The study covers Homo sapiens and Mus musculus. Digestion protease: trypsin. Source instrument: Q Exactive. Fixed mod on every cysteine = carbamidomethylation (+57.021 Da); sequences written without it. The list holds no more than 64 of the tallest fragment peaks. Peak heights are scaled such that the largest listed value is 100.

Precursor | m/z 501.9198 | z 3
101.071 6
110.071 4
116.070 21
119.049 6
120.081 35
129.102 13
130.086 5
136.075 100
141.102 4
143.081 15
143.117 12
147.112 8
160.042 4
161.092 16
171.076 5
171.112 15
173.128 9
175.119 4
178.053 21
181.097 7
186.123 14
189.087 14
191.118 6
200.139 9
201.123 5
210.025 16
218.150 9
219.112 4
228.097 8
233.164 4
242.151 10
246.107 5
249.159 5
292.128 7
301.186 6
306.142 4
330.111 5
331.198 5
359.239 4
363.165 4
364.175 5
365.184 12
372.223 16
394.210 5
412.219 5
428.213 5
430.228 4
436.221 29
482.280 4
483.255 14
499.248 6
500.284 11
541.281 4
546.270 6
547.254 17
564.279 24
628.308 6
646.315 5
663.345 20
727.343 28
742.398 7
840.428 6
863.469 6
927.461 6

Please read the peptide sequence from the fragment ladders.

The precursor's neutral mass is 1502.738 Da, given m/z 501.9198 and charge 3+.

y ions in order from the C-terminus, measured from water plus a proton (19.018):
y1 147.112: +128.094 = K
y2 218.150: +71.038 = A
y3 365.184: +147.034 = M(+15.99)
y4 436.221: +71.037 = A
y5 564.279: +128.058 = Q
y6 727.343: +163.064 = Y
y7 840.428: +113.085 = L/I
y8 927.461: +87.033 = S
Mass difference, last y ion to MH+: 576.28 = a gap that this step does not resolve

Beginning at a proton (1.007), read the b ions from the N-terminus:
b2 189.087: +188.080 = tentatively G + M, or S + T, order unknown
b3 246.107: +57.020 = G
b5 430.228: +184.121 = tentatively A + L/I, order unknown

Given the precursor mass, the b ion at 430.228 and the y ion at 927.461 break bonds that are 147.06 apart: F

Putting the steps together: [188.080 Da]G[184.121 Da]FSLYQAM[Oxidation]AK. This is not a full sequence. I and L are not distinguished.

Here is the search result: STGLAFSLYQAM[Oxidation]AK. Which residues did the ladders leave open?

ST weighs 188.080, for the gap of 188.080.
LA weighs 184.121, for the gap of 184.121.
Calculated mass 1502.744 Da; observed 1502.738 Da.

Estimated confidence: 0.99
Ion assignments: imm Q 101.071; imm F 120.081; y1-H2O+ 129.102; y1-NH3+ 130.086; imm Y 136.075; int(GL-CO) 143.117; y1+ 147.112; a2+ 161.092; b2-H2O+ 171.076; int(GL) 171.112; b2+ 189.087; int(AF-CO) 191.118; y2-H2O+ 200.139; y2-NH3+ 201.123; y2+ 218.150; int(AF) 219.112; b3-H2O+ 228.097; int(GLA) 242.151; b3+ 246.107; int(YQ) 292.128; y3-CH4SO+ 301.186; int(AFS) 306.142; int(YQA) 363.165; y6++ 364.175; y3+ 365.184; y4-CH4SO+ 372.223; b5-H2O+ 412.219; b5+ 430.228; y4+ 436.221; y5-CH4SO+ 500.284; y5-NH3+ 547.254; y5+ 564.279; b7-H2O+ 646.315; y6-CH4SO+ 663.345; y6+ 727.343; y7+ 840.428; y8+ 927.461